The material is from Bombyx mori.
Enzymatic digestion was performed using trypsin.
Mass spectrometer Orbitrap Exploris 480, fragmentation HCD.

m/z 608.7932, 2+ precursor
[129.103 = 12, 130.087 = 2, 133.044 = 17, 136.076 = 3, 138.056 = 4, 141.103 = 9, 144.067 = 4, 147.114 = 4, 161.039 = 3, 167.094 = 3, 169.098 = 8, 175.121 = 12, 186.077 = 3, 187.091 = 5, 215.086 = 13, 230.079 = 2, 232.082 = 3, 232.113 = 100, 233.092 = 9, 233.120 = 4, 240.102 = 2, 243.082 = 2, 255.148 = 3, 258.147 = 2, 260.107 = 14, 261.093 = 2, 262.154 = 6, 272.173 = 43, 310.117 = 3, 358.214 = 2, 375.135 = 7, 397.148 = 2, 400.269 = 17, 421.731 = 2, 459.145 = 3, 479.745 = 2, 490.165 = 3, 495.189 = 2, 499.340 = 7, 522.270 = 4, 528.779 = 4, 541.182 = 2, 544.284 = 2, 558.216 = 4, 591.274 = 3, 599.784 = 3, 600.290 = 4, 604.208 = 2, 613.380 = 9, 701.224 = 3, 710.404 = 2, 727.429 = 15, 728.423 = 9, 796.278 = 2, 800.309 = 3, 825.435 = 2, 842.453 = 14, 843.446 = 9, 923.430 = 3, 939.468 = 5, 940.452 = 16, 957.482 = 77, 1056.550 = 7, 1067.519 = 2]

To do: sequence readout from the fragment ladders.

A precursor at m/z 608.7932 with charge 2+ means a neutral mass of 1215.572 Da.

We read the y series from the C-terminus, starting from water plus a proton (19.018):
y1 175.121: +156.103 = R
y2 272.173: +97.052 = P
y3 400.269: +128.096 = K
y4 499.340: +99.071 = V
y5 613.380: +114.040 = N
y6 727.429: +114.049 = N
y7 842.453: +115.024 = D
y8 957.482: +115.029 = a mass that would fit D
y9 1056.550: +99.068 = V
Subtracting the last y ion from MH+: 160.03 = C(+57.02)

Start at 1.007 (a proton) and follow the b series from the N-terminus:
b2 260.107: +259.100 = possibly C(+57.02) + V, or M + Q (order not shown)
b3 375.135: +115.028 = a mass that would fit D
b4 490.165: +115.030 = D
b5 604.208: +114.043 = N

These steps get as far as C(cam)V<gap 115.028>DNNVKPR, leaving the gaps open.

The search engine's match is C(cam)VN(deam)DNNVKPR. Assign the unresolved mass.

Gap 115.028 -> N(deam) (115.027)
The whole peptide comes to 1215.567 Da, against 1215.572 measured.

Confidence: confident
Matched peaks:
mz,ion
133.044,a1
175.121,y1
230.079,int DN
232.113,a2
255.148,y2-NH3
260.107,b2
272.173,y2
375.135,b3
400.269,y3
421.731,y7^2
490.165,b4
499.340,y4
528.779,y9^2
599.784,precursor-H2O^2
600.290,precursor-NH3^2
604.208,b5
613.380,y5
701.224,b6-NH3
710.404,y6-NH3
727.429,y6
825.435,y7-NH3
842.453,y7
939.468,y8-H2O
940.452,y8-NH3
957.482,y8
1056.550,y9